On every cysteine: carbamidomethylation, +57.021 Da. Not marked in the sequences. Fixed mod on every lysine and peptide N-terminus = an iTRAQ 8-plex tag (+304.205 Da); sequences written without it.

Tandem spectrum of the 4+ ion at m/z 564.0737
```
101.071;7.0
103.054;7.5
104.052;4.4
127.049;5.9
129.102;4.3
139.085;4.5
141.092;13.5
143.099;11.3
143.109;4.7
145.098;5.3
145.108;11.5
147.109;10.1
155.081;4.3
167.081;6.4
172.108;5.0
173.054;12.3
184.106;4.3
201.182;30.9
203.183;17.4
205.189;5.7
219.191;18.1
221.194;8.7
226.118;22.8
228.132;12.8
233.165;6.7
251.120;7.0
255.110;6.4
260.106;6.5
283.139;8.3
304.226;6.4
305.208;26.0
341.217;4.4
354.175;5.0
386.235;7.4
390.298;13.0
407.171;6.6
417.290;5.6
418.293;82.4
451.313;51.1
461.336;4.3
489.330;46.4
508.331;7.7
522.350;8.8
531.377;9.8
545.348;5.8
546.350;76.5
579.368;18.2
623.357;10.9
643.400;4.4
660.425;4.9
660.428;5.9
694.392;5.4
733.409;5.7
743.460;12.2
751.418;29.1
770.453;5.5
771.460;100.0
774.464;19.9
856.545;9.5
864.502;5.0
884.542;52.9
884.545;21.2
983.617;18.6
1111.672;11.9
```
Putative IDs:
- LAGPQLVQMFIGDGAK (99%)
Share of listed intensity explained: 66% | Cleavages seen: 14 of 15 | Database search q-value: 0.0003 | From protein: 26S proteasome regulatory subunit 6A (Psmc3, O88685) | Protein positions: 254-269
Peak annotations:
```
101.071;7.0 <Q immonium>
103.054;7.5 <unassigned>
104.052;4.4 <M immonium>
127.049;5.9 <unassigned>
129.102;4.3 <unassigned>
139.085;4.5 <unassigned>
141.092;13.5 <unassigned>
143.099;11.3 <unassigned>
143.109;4.7 <unassigned>
145.098;5.3 <unassigned>
145.108;11.5 <unassigned>
147.109;10.1 <unassigned>
155.081;4.3 <int(GP)>
167.081;6.4 <unassigned>
172.108;5.0 <unassigned>
173.054;12.3 <int(GD)>
184.106;4.3 <unassigned>
201.182;30.9 <unassigned>
203.183;17.4 <unassigned>
205.189;5.7 <unassigned>
219.191;18.1 <unassigned>
221.194;8.7 <unassigned>
226.118;22.8 <int(PQ)>
228.132;12.8 <int(VQ)>
233.165;6.7 <unassigned>
251.120;7.0 <unassigned>
255.110;6.4 <unassigned>
260.106;6.5 <int(QM)>
283.139;8.3 <int(GPQ)>
304.226;6.4 <unassigned>
305.208;26.0 <cleaved tag>
341.217;4.4 <int(QLV)>
354.175;5.0 <int(AGPQ)>
386.235;7.4 <unassigned>
390.298;13.0 <a1>
407.171;6.6 <int(QMF)>
417.290;5.6 <unassigned>
418.293;82.4 <b1>
451.313;51.1 <y1>
461.336;4.3 <a2>
489.330;46.4 <b2>
508.331;7.7 <unassigned>
522.350;8.8 <y2>
531.377;9.8 <unassigned>
545.348;5.8 <unassigned>
546.350;76.5 <b3>
579.368;18.2 <y3>
623.357;10.9 <unassigned>
643.400;4.4 <b4>
660.425;4.9 <unassigned>
660.428;5.9 <unassigned>
694.392;5.4 <y4>
733.409;5.7 <y5-H2O>
743.460;12.2 <a5>
751.418;29.1 <y5>
770.453;5.5 <unassigned>
771.460;100.0 <b5>
774.464;19.9 <unassigned>
856.545;9.5 <a6>
864.502;5.0 <y6>
884.542;52.9 <unassigned>
884.545;21.2 <b6>
983.617;18.6 <b7>
1111.672;11.9 <b8>
```

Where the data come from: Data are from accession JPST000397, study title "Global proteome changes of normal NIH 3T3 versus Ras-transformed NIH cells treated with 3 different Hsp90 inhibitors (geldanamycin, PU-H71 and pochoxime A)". The sample analysed here came from Mus musculus. Protein cleavage by trypsin. Tandem mass spectra were obtained on TripleTOF 5600.